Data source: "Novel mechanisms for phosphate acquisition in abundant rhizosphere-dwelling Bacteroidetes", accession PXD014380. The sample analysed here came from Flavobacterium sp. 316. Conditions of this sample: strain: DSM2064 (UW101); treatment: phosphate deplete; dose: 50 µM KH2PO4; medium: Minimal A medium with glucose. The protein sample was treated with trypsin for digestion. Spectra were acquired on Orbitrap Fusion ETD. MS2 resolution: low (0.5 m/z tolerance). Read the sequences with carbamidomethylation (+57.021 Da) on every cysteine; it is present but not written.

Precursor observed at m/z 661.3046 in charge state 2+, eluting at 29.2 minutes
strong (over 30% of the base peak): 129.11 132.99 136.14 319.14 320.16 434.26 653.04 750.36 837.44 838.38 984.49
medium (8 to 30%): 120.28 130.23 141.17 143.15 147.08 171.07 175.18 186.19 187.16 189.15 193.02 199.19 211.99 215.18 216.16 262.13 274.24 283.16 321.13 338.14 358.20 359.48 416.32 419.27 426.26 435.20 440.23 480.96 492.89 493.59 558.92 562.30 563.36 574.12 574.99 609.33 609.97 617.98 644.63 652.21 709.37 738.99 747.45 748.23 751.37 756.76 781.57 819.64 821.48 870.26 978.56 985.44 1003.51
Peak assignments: {"262.13": "y2 +SR", "319.14": "y3 +G", "434.26": "y4 +D", "562.30": "y5 +K", "750.36": "y7 +ST", "837.44": "y8 +S", "419.27": "y8²⁺", "984.49": "y9 +F", "492.89": "y9²⁺", "617.98": "y11²⁺ +SY", "338.14": "b3 +SSY", "1003.51": "b9", "320.16": "b3-H2O", "147.08": "a2", "175.18": "y1 or b2", "652.21": "parent-H2O²⁺", "136.14": "immonium Y", "435.20": "y4 iso1", "751.37": "y7 iso1", "838.38": "y8 iso1"}
Proposed peptides:
1. SSYFSSTKDGSR (confidence 0.99)
Modifications: none
Formula: C55H84N16O22
Precursor mass error: +0.0 ppm
Share of listed intensity explained: 45%
Bond coverage: 8 of 11
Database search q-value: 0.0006
Measured neutral mass: 1320.595 Da
Order not shown by the fragments: S2-Y3, S6-T7, S11-R12